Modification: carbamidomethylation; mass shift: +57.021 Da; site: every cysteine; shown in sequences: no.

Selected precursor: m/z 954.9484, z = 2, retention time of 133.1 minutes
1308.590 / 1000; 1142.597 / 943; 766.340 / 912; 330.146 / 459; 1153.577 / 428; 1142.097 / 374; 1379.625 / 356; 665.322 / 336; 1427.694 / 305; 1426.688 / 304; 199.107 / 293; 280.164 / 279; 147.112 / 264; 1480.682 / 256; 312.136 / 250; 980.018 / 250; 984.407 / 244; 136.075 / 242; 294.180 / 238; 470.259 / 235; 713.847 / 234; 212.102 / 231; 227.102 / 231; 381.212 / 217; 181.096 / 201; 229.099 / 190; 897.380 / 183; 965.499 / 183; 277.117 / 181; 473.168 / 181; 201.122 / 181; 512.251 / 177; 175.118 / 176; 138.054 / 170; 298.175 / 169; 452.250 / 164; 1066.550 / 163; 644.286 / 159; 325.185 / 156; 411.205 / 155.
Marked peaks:
1308.590 → y11
766.340 → y6
330.146 → b3
1379.625 → y12
199.107 → internal PT
280.164 → internal PTV-18
147.112 → y1
1480.682 → y13
312.136 → b3-18
984.407 → y8
294.180 → y2
470.259 → internal PTVTA
212.102 → internal PN
227.102 → internal PE
181.096 → internal PT-18
229.099 → b2
897.380 → y7
473.168 → internal PEMD
201.122 → internal TV
512.251 → b5-18
298.175 → internal PTV
325.185 → internal PNL
411.205 → b4-18
Top hit: MPTVTAPNLSMPEMDFK
Probability correct: 50%
Also possible: MPTVTAPNISMPEMDFK, probability 50%
These differ only by I and L, which have the same mass.
Measured neutral mass: 1907.882 Da

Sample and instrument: Sample source (organism): Sparus aurata. The sample: material: skin mucus; treatment: hypoxia. Digest: trypsin. MS used: Q Exactive.